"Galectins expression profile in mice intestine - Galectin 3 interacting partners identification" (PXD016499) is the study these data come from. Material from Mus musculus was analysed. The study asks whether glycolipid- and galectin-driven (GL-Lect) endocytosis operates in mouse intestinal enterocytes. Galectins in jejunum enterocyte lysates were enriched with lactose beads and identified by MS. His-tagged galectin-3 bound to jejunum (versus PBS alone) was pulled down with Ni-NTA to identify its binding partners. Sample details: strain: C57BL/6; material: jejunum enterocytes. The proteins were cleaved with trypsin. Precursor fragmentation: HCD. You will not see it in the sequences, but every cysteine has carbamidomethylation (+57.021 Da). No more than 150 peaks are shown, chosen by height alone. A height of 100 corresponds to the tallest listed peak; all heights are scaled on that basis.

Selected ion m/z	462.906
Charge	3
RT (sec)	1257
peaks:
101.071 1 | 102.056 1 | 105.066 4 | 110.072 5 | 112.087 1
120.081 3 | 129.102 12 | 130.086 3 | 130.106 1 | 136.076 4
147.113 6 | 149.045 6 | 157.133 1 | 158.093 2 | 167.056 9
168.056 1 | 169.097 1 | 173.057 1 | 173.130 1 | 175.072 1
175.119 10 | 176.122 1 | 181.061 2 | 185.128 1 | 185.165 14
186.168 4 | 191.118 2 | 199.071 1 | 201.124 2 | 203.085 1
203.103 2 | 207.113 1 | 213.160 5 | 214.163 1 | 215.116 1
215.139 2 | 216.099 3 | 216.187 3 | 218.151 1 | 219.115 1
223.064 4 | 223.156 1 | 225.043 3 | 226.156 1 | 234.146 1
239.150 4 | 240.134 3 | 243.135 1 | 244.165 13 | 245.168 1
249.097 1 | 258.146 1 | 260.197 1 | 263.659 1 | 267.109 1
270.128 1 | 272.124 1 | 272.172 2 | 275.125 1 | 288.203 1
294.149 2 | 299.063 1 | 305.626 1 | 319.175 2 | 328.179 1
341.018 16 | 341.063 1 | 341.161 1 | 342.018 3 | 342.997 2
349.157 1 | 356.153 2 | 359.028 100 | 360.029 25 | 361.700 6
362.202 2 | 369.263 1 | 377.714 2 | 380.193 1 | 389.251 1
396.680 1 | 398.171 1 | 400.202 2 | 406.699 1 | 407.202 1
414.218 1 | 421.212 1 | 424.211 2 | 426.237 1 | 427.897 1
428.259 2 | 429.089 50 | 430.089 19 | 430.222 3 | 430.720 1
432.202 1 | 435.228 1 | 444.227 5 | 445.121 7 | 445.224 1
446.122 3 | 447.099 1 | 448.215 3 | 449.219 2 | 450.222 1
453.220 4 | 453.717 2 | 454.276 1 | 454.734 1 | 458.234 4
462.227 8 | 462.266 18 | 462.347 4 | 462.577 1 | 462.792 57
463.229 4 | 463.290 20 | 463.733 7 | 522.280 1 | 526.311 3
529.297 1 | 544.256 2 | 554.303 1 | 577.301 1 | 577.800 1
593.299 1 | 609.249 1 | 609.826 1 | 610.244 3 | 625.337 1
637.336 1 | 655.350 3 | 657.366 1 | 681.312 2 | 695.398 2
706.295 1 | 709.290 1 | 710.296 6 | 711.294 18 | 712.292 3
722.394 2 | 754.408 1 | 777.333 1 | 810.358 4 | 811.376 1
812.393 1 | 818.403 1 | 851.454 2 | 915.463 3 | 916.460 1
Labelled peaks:
ion	m/z
y1	147.113
y2	294.149
y5	593.299
y7	818.403
y8	915.463
y8²⁺	458.234
y9²⁺	522.280
b2	216.099
y1-H2O	129.102
y1-NH3	130.086
y5-CH4SO	529.297
y7-CH4SO	754.408
y8-CH4SO²⁺	426.237
y10-H2O²⁺	577.301
y10-NH3²⁺	577.800
b2-NH3	199.071
imm(Q)	101.071
imm(E)	102.056
y1-H2O M+1	130.106
y8 M+1	916.460
Top hit: SQQKPPQGIEM[+15.9949]K (strong, 90%)
Modified residues: oxidation on M11
Monoisotopic mass: 1385.6973 Da
Protein: Phosphoacetylglucosamine mutase (Pgm3, Q9CYR6)
Residues: 256-267
Residues whose order the peaks leave open: S1-Q2, P6-Q7, G8-E10
Probable second peptide in the scan: GDVEHTIR, charge 2, m/z 463.74; its peaks: b2 173.057, y1 175.119, b3 272.124, y2 288.203, y3 389.251, y4 526.311, y5 655.350